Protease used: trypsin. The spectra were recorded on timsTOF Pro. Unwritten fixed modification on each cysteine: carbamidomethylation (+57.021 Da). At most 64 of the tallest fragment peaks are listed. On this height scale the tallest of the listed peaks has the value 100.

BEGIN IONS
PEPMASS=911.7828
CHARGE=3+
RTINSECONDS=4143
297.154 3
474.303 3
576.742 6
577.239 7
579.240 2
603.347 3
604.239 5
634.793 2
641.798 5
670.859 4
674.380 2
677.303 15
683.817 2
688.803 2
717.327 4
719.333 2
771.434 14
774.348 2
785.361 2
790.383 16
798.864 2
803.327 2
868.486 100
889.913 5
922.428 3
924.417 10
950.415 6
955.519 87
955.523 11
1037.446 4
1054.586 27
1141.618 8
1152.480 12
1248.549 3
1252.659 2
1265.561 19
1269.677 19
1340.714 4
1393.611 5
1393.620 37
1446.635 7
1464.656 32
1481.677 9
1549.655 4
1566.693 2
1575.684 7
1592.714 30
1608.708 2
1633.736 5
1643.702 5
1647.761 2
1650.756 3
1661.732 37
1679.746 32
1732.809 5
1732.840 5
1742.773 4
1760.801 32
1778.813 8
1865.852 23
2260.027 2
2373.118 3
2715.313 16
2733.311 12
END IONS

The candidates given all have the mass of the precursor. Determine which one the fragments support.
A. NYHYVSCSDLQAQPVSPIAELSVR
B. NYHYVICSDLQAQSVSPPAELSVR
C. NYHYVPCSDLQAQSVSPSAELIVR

B

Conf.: 0.99
Annotated peaks: 474.303 [y4], 603.347 [y5], 674.380 [y6], 771.434 [y7], 868.486 [y8], 955.519 [y9], 1054.586 [y10], 1141.618 [y11], 1269.677 [y12], 1340.714 [y13], 670.859 [y13^2+], 677.303 [b5], 790.383 [b6], 950.415 [b7], 1037.446 [b8], 1152.480 [b9], 576.742 [b9^2+], 1265.561 [b10], 1393.620 [b11], 1464.656 [b12], 1592.714 [b13], 1679.746 [b14], 1778.813 [b15], 889.913 [b15^2+], 1865.852 [b16], 2260.027 [b20], 2373.118 [b21], 1252.659 [y12-17], 688.803 [b11-17^2+], 1446.635 [b12-18], 1575.684 [b13-17], 1661.732 [b14-18], 1760.801 [b15-18], 924.417 [b16-18^2+], 922.428 [a7], 2733.311 [precursor], 577.239 [b9^2+ M+1]